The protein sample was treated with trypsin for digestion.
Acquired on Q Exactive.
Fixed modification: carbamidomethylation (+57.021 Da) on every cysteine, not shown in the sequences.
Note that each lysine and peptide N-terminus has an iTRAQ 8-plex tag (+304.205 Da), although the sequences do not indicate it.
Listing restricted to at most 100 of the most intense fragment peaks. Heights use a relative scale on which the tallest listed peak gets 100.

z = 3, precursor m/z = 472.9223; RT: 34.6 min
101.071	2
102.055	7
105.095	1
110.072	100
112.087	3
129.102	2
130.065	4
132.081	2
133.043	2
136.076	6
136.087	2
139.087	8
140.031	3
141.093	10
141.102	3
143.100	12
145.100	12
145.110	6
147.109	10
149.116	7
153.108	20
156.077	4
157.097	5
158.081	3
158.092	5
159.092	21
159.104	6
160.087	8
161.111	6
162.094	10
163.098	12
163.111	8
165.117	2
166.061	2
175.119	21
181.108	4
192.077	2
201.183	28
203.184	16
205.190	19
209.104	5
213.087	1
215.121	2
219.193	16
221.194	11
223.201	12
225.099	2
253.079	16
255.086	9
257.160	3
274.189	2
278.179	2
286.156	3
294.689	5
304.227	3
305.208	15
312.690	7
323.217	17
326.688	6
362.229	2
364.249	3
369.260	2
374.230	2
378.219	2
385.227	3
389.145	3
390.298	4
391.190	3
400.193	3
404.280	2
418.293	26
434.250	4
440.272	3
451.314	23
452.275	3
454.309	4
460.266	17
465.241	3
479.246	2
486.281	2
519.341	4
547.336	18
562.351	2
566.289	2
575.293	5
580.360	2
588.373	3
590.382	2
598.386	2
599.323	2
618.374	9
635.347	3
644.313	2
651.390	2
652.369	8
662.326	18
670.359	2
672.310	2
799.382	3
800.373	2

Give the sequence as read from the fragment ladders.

Precursor: m/z 472.9223; charge: 3+; neutral mass: 1415.745 Da.

For the y series, read from the C-terminus and start from water plus a proton (19.018):
y1 175.119: +156.101 = R
y2 274.189: +99.070 = V
y3 460.266: +186.077 = W
y4 575.293: +115.027 = D
y5 662.326: +87.033 = S
y6 799.382: +137.056 = H
Subtracting the last y ion from MH+: 617.37 = residues not identified by this step

Here is the b series, read from the N-terminus and starting from a proton (1.007):
b1 418.293: +417.286 = L/I with the terminal +304.21
b2 547.336: +129.043 = E
b3 618.374: +71.038 = A

For the matched peptide, LEAHSDWVR, the calculated mass is 1415.746 Da. The ladders do not distinguish L from I.

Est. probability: 0.99
Peak assignments:
imm(E)	102.06
imm(H)	110.07
imm(R-17)	112.09
y1-17	158.09
imm(W)	159.09
y1	175.12
y2-17	257.16
y2	274.19
b4^2	378.22
int. SDW	389.15
a1	390.30
y6-18^2	391.19
y6^2	400.19
b1	418.29
y3	460.27
b6^2	479.25
a2	519.34
b2	547.34
y4	575.29
a3	590.38
b3	618.37
y5-18	644.31
y5	662.33
y6	799.38